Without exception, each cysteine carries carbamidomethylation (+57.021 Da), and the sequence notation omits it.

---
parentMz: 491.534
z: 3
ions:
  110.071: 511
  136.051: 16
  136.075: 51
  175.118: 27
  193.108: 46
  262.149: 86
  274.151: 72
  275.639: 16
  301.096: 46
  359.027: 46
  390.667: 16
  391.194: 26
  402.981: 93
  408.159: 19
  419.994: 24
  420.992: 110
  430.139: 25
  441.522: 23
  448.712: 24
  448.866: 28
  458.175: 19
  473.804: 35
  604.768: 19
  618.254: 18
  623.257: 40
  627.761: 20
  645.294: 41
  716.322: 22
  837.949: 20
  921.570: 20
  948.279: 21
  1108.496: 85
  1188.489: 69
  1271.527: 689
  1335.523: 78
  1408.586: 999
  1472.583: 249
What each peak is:
| m/z | ion |
|---|---|
| 110.071 | Imm-H |
| 136.075 | Imm-Y |
| 175.118 | y1 |
| 262.149 | y2 |
| 274.151 | y4++ |
| 301.096 | b2 |
| 391.194 | y3 |
| 430.139 | b3 |
| 448.712 | y7++ |
| 645.294 | y5-NH3 |
| 716.322 | y6-NH3 |
| 1108.496 | y9-CH4SO |
| 1271.527 | y10-CH4SO |
| 1335.523 | y10 |
| 1472.583 | precursor |
Candidates, best first:
#1 HM[+31.9898]EM[+15.9949]YADRESR	moderate
Neutral mass: 1471.580 Da

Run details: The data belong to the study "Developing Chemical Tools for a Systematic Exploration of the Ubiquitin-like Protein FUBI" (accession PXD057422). The sample analysed here came from Homo sapiens. The protease here was trypsin. What were the spectra measured on? Orbitrap Exploris 480. The software merged each recognised isotope cluster into one peak at charge 1.